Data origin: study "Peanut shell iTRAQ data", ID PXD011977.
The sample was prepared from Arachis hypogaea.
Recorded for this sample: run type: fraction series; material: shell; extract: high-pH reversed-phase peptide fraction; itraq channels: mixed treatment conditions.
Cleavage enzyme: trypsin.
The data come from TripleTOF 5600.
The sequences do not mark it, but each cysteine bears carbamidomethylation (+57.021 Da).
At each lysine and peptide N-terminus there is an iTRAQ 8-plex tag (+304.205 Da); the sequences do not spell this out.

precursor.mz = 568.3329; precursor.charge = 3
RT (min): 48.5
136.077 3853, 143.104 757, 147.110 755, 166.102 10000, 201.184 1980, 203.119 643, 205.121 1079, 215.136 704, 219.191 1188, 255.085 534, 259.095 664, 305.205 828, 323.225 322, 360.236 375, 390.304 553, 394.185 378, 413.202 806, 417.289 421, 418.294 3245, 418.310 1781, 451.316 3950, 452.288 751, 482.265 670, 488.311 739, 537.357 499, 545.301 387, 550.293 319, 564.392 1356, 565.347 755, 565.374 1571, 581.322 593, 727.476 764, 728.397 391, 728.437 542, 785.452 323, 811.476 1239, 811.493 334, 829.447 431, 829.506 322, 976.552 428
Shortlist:
- LFYTFYLK, 99%
PTMs: only the fixed ones
Formula: C72[13C]14H127N15[15N]2O18
Monoisotopic mass: 1701.9955 Da
Error: -10.9 ppm
Bond coverage: 6 of 7
Observed mass: 1701.977 Da
Stretches of unproven order: T4-F5
Ion assignments:
136.08	imm. Y
390.30	a1
418.29	b1
451.32	y1
564.39	y2
565.37	b2
727.48	y3
728.44	b3
811.48	b4-H2O
976.55	b5